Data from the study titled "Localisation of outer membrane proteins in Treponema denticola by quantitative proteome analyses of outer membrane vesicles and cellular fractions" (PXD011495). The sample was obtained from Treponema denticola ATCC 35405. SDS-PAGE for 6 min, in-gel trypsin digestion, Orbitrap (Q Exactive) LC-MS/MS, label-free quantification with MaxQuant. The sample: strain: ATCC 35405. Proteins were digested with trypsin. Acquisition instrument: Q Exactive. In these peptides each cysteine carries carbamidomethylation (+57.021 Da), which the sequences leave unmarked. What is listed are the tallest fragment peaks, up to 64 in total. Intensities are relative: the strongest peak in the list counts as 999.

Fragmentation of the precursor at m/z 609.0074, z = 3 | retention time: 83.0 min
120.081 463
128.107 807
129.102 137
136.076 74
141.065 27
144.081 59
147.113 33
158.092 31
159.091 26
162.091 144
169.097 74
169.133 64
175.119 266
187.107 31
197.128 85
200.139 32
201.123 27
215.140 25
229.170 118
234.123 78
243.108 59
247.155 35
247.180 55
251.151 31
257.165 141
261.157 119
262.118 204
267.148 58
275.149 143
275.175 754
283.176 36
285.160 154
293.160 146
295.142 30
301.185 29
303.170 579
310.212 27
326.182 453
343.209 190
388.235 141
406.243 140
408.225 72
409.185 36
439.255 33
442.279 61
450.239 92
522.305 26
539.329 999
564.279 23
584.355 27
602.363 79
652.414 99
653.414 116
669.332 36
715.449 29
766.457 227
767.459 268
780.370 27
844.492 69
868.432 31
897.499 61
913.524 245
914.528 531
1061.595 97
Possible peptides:
  [+42.0106]-LHIPVLELAQNFFNK [70%]
Neutral mass: 1824.000 Da
Identified fragments:
mz,ion
147.113,y1
261.157,y2
408.225,y3
669.332,y5
868.432,y7
293.160,b2
406.243,b3
602.363,b5
715.449,b6
844.492,b7
129.102,y1-H2O
780.370,y6-NH3
275.149,b2-H2O
388.235,b3-H2O
584.355,b5-H2O
128.107,a1
310.212,IPV internal
409.185,NFF internal
439.255,PVLE internal
120.081,immonium F